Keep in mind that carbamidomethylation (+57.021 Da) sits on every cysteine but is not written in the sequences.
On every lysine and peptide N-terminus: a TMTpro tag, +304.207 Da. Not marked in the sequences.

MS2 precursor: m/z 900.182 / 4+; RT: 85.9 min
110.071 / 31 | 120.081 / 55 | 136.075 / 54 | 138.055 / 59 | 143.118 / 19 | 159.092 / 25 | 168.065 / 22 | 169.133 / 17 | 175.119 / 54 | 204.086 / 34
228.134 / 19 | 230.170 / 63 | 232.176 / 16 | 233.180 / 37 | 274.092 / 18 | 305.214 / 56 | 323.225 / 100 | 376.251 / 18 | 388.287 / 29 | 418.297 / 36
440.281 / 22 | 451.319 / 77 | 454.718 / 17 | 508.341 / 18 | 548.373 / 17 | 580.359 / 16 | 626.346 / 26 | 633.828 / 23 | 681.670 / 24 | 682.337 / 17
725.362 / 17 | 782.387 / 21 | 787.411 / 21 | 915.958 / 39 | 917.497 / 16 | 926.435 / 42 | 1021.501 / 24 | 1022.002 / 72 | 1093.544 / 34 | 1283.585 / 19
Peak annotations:
175.12 y1 +R
1283.59 y11
915.96 y13^2+ +N(deam)K
1021.50 y15^2+ +PN
418.30 b1 +L
725.36 b3 +CM(ox)
782.39 b4 +G
926.44 b6 +SG
120.08 Imm-F
136.08 Imm-Y
305.21 whole tag
1022.00 y15^2+ M+1
Candidate sequences:
  LCM(ox)GSGLNLCEPNN(deam)KEGYYGYTGAFR selected as M+1 [40%]
  LCM(ox)GSGLNLCEPN(deam)NKEGYYGYTGAFR selected as M+1 [15%]

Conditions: Sample species: Homo sapiens. Digestion of the proteins employed trypsin. Spectra were recorded on Orbitrap Exploris 480 using HCD fragmentation.